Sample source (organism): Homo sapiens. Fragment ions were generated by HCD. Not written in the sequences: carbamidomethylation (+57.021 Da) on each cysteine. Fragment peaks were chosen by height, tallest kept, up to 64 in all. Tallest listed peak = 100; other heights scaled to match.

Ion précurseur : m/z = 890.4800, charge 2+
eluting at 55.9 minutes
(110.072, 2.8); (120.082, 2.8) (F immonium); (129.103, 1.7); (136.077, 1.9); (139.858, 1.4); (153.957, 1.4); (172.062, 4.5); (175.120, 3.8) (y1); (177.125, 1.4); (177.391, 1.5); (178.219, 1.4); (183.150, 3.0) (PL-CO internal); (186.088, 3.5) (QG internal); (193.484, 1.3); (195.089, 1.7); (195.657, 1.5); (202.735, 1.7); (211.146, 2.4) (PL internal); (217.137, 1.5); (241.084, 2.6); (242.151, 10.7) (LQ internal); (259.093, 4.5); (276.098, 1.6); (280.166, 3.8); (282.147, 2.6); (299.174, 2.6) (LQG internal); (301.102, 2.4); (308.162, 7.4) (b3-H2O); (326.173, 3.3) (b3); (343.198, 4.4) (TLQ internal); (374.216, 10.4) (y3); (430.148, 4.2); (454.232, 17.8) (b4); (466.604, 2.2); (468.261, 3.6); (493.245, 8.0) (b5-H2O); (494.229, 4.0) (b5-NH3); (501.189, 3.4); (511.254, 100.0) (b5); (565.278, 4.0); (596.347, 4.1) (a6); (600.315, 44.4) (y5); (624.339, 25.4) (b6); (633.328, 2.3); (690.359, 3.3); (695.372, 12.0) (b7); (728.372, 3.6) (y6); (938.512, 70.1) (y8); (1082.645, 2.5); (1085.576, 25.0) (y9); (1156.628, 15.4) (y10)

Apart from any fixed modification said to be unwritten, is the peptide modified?
Yes, the peptide is modified: cyclisation to pyroglutamate on the N-terminus.

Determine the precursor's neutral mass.
It comes to 1778.945 Da, via (m/z − 1.00728) × 2.

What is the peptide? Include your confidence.
(-17.03)-QTLQGLAFPLQPEAQR
Estimated confidence: confident, 99%

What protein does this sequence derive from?
Twinfilin-2 (TWF2, Q6IBS0), residues 173 to 188.

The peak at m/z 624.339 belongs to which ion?
m/z: 624.339 | Ion: b6 | Description: the first 6 residues (QTLQGL), charge 1+

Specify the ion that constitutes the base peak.
Peak m/z 511.254 -> b5: the first 5 residues (QTLQG), charge 1+.